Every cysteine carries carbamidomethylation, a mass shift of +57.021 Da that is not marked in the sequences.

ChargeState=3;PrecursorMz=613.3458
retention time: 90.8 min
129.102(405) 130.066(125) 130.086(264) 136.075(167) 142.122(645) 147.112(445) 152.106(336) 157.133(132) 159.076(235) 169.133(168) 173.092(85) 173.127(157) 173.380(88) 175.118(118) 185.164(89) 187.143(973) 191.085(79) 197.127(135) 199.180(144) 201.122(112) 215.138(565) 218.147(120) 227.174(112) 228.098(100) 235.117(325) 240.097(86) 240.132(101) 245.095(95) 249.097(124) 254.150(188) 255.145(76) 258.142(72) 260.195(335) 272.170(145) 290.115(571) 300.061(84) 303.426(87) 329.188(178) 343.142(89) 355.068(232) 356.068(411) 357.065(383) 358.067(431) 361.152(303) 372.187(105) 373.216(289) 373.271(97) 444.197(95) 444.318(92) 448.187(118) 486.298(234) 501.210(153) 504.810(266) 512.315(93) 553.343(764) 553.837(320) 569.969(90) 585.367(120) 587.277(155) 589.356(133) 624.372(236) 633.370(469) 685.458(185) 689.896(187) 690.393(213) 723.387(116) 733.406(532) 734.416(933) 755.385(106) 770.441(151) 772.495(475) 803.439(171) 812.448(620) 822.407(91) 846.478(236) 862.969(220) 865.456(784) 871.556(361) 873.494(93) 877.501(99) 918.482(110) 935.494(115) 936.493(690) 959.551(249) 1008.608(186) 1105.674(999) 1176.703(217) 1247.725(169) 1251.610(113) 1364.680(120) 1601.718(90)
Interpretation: LTGTSMAAPHVSGALALIK
Confidence: firm, 99%
Other possibilities: none in contention
Molecular formula: C81H140N22O24S | Monoisotopic mass: 1837.0132 Da | Error: +1.3 ppm | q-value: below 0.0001 | From protein: Intracellular serine protease (BATR1942_04315, A0ABM5LVQ0) | Organism: Bacillus atrophaeus | Order taken from the database: G3-T4, G13-L15
Peak assignments:
y11	1105.674
y3^2+	187.143
y11^2+	553.343
y17^2+	812.448
b2	215.138
y15^2+	733.406
y8	772.495
y1	147.112
y1-H2O	129.102
y9	871.556
y2	260.195
y10^2+	504.810
y1-NH3	130.086
b18^2+	846.478
y13^2+	624.372
y18^2+	862.969
y12	1176.703
y14^2+ iso1	690.393
b3-H2O	254.150
y14^2+	689.896
y10	1008.608
y7	685.458
y17-H2O^2+	803.439
y13	1247.725
b2-H2O	197.127
int. AAP	240.132
y4	444.318
Probable second peptide in the scan: TGMAMTFITPR [z=2] - b2 159.076, y1 175.118, y2 272.170, b3 290.115, b4 361.152, y3 373.216, y4 486.298, y5 633.370, y6 734.416, y7 865.456, y8 936.493

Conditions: The sample was taken from Bacillus atrophaeus ATCC 9372. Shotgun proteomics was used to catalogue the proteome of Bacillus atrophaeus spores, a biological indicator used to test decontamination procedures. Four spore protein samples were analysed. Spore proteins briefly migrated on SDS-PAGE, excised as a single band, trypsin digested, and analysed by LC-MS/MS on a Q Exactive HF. The digesting enzyme was trypsin. Measured on Q Exactive HF.